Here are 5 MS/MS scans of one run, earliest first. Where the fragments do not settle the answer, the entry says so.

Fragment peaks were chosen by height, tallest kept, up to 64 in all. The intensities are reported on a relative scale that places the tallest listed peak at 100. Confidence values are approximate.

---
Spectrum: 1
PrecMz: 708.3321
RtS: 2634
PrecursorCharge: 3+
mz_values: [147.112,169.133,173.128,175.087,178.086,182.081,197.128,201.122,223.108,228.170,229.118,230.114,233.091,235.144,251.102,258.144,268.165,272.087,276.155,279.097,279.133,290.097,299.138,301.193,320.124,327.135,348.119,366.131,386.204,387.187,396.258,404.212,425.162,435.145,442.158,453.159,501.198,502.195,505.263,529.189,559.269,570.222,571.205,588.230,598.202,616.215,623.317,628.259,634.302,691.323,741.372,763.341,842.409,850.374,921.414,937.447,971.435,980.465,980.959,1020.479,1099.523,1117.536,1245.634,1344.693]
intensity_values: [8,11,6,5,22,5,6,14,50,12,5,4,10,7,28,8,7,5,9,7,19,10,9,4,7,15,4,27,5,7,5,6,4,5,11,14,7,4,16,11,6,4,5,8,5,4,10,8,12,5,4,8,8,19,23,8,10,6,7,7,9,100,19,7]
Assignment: YSSDYYVKPVASEETQEK
Confidence in the match: 99%
Competing matches: none
Elemental formula: C94H139N21O35
Explained peaks:
1117.54  y10
223.11  a2
251.10  b2
921.41  y8
850.37  y7
1245.63  y11
505.26  y4
327.14  YY internal
453.16  b4
228.17  VK internal
634.30  y5
529.19  SDYY internal
169.13  PV-CO internal
442.16  DYY internal
290.10  SSD internal
233.09  b2-H2O
623.32  y11++
299.14  YY-CO internal
276.16  y2
1099.52  y10-H2O
147.11  y1
258.14  y2-H2O
763.34  y6
588.23  a5
1020.48  y9
1344.69  y12
980.96  y17++ 13C
387.19  y3-NH3
320.12  b3-H2O
279.10  DY internal
268.17  PVA internal
559.27  y10++
197.13  PV internal
404.21  y3
980.47  y17++
386.20  y3-H2O
272.09  SSD-H2O internal
435.15  b4-H2O
396.26  KPVA internal
425.16  a4
230.11  TQ internal
616.22  b5

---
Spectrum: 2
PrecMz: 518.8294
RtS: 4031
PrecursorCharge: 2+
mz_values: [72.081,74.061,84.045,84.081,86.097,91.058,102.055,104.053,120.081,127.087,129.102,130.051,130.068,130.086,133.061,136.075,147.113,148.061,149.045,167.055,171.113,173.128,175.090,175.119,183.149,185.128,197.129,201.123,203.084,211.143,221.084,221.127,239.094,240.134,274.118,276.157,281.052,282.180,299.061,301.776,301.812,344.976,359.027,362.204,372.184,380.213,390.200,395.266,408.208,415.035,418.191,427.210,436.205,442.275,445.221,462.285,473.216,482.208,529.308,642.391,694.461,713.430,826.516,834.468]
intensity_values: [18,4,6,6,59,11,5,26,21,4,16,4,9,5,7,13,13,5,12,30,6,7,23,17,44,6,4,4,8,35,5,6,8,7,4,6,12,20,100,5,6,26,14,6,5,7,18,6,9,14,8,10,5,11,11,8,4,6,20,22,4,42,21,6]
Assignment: LPLAISPVAR
Confidence in the match: 99%
Competing matches: none
Elemental formula: C48H85N13O12
Explained peaks:
86.10  immonium L/I
183.15  a2
713.43  y7
211.14  b2
642.39  y6
826.52  y8
282.18  PLA internal
529.31  y5
72.08  immonium V
175.12  y1
442.28  y4
462.29  y9++
395.27  b4

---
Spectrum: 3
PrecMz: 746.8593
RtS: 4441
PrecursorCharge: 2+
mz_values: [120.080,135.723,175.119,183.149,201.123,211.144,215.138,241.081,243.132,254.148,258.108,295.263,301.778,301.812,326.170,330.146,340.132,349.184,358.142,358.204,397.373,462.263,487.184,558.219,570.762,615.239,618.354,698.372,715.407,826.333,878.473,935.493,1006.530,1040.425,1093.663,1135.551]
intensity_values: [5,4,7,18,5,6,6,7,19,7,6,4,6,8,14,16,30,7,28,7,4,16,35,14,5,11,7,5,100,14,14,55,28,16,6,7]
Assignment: C[Pyro-carbamidomethyl]TIEAGYPGVLSSR
Confidence in the match: 70%
Competing matches: none
Explained peaks:
715.41  y7
935.49  y9
487.18  b4
340.13  b3-H2O
1006.53  y10
358.14  b3
243.13  IE internal
462.26  y4
330.15  a3
878.47  y8
558.22  b5
615.24  b6
254.15  PGV internal
358.20  y7++
349.18  y3
175.12  y1
618.35  y6
258.11  EAG internal
215.14  TI internal
698.37  y7-NH3
201.12  LS internal

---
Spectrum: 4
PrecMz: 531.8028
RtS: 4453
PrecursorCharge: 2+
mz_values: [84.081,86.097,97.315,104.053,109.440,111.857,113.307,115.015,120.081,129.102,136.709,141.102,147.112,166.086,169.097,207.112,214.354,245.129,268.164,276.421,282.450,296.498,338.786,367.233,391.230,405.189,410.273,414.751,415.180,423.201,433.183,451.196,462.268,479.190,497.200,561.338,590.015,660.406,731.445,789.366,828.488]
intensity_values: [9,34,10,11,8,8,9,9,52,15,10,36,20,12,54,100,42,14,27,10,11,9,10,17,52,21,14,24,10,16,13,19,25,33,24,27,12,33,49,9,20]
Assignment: SFPAVVAPFK
Confidence in the match: 99%
Competing matches: none
Elemental formula: C53H79N11O12
Explained peaks:
207.11  a2
169.10  PA internal
391.23  y3
120.08  immonium F
731.45  y7
141.10  PA-CO internal
660.41  y6
561.34  y5
268.16  PAV internal
462.27  y4
414.75  y8++
828.49  y8
147.11  y1
367.23  PAVV internal
129.10  y1-H2O
245.13  FP internal
84.08  immonium K-NH3

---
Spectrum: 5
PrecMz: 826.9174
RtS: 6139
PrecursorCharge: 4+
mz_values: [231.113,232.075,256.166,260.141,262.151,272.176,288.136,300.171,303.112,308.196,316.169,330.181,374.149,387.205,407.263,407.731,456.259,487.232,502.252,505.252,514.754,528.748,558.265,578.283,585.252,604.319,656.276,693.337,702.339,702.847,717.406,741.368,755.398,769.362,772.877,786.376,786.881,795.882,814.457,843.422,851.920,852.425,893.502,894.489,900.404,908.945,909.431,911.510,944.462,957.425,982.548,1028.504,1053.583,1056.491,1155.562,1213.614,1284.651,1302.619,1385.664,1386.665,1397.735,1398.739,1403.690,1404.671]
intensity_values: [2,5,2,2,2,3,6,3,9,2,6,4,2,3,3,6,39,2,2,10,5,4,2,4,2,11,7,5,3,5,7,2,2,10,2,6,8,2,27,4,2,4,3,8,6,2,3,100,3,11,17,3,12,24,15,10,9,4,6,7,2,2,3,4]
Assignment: FGENHAIMGVVFTWIMALAC[Carbamidomethyl]AAPPLVGWSR with an M+3 precursor
Confidence in the match: 99%
Competing matches: none
Elemental formula: C153H229N39O37S3
Explained peaks:
911.51  y8
456.26  y8++
814.46  y7
1056.49  b10
982.55  y9
1155.56  b11
1053.58  y10
957.43  b9
604.32  y5
1213.61  y11
769.36  b7
505.25  y4
303.11  AC[Carbamidomethyl]A internal
1284.65  y12
786.88  b14-H2O++ 13C
894.49  y8-NH3
1386.67  b13-H2O 13C
656.28  b6
717.41  y6
1385.66  b13-H2O
786.38  b14-H2O++
900.40  b8
407.73  y7++
288.14  TW internal
316.17  AIM internal
693.34  b13-H2O++
232.08  AC[Carbamidomethyl] internal
702.85  b13++ 13C
528.75  b10++
852.43  b15++ 13C
1302.62  b12
578.28  b11++
387.21  MGVV internal
1403.69  b13
702.34  b13++
1028.50  a10
407.26  PPLV internal
300.17  WI internal
893.50  y8-H2O
272.18  WI-CO internal
851.92  b15++
256.17  GVV internal
374.15  AC[Carbamidomethyl]AA internal
308.20  PPL internal
1398.74  y13 13C
262.15  y2
1397.74  y13
741.37  a7
260.14  TW-CO internal

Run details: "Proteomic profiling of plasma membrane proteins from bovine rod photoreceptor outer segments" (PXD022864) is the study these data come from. Species listed for the study: Bos taurus and Mus musculus. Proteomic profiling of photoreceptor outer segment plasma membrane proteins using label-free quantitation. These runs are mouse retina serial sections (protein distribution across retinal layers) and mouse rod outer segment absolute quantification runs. Sample conditions: material: retina serial section; section number: 4. Peptides were generated by digestion with trypsin. Recorded with HCD fragmentation (instrument: Q Exactive HF).